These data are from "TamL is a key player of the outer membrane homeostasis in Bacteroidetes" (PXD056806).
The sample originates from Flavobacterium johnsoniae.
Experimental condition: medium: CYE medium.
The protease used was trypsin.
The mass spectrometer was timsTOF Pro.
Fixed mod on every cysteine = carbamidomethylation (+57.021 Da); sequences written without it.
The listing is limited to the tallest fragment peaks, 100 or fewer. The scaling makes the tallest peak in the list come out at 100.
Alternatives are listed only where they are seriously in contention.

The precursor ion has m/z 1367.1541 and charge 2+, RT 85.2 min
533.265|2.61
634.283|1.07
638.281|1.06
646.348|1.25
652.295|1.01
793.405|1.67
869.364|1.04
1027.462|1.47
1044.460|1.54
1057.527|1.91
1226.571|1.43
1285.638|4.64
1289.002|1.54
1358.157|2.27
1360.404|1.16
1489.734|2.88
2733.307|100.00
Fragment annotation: {"533.265": "y5+", "646.348": "y6+ +I", "1057.527": "y9+ +TYF", "1285.638": "y11+ +LD", "1489.734": "y13+ +GF", "652.295": "b6+", "1044.460": "b10+", "634.283": "b6-H2O+", "869.364": "b8-NH3+", "1226.571": "b12-H2O+", "1358.157": "precursor-H2O++", "2733.307": "precursor+"}
Possible sequences:
1. TSVNSYYASASLGFLDTYFIDATAR - 90%
Modifications: none; Chemical formula: C124H181N29O41; Share of listed intensity explained: 95%; Backbone bonds with an ion: 7 of 24; Protein match: SusC-like TonB-dependent receptor (Fjoh_0403, A5FMY7); Taxon: Flavobacterium johnsoniae; Neutral mass: 2732.294 Da; Residues the ladder does not order: T1-Y6, Y7-A10, S11-L12, G13-F14, L15-D16, T17-F19, D21-R25